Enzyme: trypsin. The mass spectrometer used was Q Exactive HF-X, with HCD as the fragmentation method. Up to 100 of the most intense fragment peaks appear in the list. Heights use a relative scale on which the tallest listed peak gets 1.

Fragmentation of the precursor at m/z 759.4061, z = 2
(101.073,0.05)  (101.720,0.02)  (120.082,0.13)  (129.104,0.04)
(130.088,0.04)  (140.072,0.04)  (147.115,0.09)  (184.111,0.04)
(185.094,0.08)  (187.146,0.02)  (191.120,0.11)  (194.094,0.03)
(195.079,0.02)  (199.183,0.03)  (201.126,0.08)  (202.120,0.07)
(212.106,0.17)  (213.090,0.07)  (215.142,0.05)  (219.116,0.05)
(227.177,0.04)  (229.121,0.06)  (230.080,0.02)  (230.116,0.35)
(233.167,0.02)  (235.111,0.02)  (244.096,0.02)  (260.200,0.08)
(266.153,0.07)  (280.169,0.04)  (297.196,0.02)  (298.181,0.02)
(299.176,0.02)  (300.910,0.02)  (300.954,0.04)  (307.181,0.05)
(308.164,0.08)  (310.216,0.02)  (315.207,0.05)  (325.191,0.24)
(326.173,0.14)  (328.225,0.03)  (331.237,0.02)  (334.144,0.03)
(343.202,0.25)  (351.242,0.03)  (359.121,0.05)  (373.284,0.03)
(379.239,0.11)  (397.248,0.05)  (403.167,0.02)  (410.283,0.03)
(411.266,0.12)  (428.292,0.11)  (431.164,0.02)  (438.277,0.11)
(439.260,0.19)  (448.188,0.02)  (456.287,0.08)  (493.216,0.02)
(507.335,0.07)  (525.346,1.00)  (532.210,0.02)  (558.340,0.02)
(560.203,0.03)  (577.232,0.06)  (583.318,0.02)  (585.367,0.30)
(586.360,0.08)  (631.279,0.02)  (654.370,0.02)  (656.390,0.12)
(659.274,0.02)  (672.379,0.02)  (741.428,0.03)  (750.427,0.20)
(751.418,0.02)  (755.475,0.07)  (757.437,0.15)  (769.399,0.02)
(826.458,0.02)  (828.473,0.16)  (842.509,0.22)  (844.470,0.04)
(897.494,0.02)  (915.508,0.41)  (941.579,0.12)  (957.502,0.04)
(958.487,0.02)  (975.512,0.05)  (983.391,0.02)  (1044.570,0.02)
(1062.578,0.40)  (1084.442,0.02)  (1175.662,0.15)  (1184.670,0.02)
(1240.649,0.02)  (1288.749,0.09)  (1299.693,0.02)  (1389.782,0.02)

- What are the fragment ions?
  [(147.115, "y1 +K"), (260.200, "y2 +L"), (373.284, "y3 +I"), (585.367, "y5 +PD"), (755.475, "y7 +GI"), (842.509, "y8 +S"), (941.579, "y9 +V"), (1184.670, "y11 +NE"), (1299.693, "y12 +D"), (219.116, "b2 +AF"), (334.144, "b3 +D"), (448.188, "b4 +N"), (577.232, "b5 +E"), (129.104, "y1-H2O"), (130.088, "y1-NH3"), (431.164, "b4-NH3"), (560.203, "b5-NH3"), (659.274, "b6-NH3"), (191.120, "a2"), (120.082, "imm. F")]

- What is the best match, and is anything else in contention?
  AFDNEVSGIPDILK [0.99]
Further peaks fit a co-eluting peptide: QTLLFSATMPPAIK, charge 2, m/z 759.43; its peaks: b2 230.116, y3 331.237, b3 343.202, y4 428.292, b4 456.287, y5 525.346, y6 656.390, y7 757.437, y8 828.473, y9 915.508, y10 1062.578, y11 1175.662, y12 1288.749